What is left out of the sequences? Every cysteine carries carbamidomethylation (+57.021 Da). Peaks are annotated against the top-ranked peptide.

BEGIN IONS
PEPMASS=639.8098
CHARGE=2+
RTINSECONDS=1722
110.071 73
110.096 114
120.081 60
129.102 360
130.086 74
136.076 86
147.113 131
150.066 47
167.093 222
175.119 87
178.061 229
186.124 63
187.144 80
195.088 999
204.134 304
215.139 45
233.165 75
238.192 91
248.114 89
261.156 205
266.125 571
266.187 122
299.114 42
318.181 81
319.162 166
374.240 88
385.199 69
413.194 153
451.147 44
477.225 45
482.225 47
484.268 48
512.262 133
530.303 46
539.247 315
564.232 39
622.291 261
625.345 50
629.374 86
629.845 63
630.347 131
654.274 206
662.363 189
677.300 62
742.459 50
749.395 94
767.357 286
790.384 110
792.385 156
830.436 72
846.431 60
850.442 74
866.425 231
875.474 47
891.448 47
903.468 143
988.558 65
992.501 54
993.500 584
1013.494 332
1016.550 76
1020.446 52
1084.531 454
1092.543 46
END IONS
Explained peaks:
b2	195.088
b3	266.125
y10	1084.531
y1-18	129.102
y9	1013.494
y5	539.247
y2	204.134
y7	767.357
y8	866.425
a2	167.093
y6	654.274
y3	319.162
b4	413.194
b5	512.262
y1	147.113
b3-18	248.114
imm. Y	136.076
internal AFV	318.181
y1-17	130.086
imm. H	110.071
a4	385.199
y2-18	186.124
imm. F	120.081
b6	625.345
a5	484.268
y4	482.225
internal DGYD	451.147
Best candidate: GHAFVIDGYDGK, almost certain, 99%
Modifications: none; Elemental formula: C58H83N15O18; Calculated mass: 1277.6041 Da; Precursor mass error: +0.8 ppm; Matched intensity: 59%; Bonds covered: 10 of 11; Precursor neutral mass: 1277.605 Da; Residues whose order the peaks leave open: G1-H2

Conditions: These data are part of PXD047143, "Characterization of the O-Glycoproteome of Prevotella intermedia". Sample organism: Prevotella intermedia ATCC 25611 = DSM 20706. Sample details: strain: ATCC 25611. For digestion, trypsin was used. Acquisition instrument: Orbitrap Fusion Lumos.